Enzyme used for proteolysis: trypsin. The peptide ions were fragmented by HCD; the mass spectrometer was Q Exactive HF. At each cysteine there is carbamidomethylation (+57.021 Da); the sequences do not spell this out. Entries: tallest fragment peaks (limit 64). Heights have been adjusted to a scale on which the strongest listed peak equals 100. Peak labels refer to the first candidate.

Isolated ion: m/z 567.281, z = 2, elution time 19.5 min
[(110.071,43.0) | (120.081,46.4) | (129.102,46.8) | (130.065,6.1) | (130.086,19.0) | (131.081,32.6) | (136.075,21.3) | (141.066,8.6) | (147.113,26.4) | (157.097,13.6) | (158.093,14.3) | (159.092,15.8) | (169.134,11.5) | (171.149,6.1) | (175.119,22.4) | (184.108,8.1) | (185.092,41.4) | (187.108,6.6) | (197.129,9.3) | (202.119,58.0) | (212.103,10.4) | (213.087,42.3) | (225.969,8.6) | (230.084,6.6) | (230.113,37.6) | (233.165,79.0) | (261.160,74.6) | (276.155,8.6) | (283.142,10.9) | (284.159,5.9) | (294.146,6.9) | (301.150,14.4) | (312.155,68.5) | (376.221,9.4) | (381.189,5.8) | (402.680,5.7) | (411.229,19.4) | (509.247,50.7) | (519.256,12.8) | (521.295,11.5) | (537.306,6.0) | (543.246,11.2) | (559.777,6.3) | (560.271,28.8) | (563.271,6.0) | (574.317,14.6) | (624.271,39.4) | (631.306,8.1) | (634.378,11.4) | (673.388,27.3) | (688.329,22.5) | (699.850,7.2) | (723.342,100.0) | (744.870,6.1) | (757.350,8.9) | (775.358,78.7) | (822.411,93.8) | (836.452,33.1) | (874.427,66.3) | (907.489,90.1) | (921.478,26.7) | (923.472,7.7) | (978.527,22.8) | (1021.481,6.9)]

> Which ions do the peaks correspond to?
Y immonium = 136.075; y1-NH3+ = 158.093; y1+ = 175.119; a2+ = 185.092; b2+ = 213.087; a3+ = 284.159; b3-H2O+ = 294.146; b3+ = 312.155; y4+ = 509.247; y5+ = 624.271; y6+ = 723.342; y7+ = 822.411; y8+ = 921.478

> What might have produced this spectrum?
{"DPVVVDYGNR": "99%"}

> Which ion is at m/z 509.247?
For m/z 509.247, the assignment is y4+: the last 4 residues (YGNR), charge 1+.

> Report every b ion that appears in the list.
b2 and b3.

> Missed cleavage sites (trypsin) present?
Missed sites: 0.

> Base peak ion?
The peak at m/z 723.342 comes from y6+, that is, the last 6 residues (VDYGNR), charge 1+.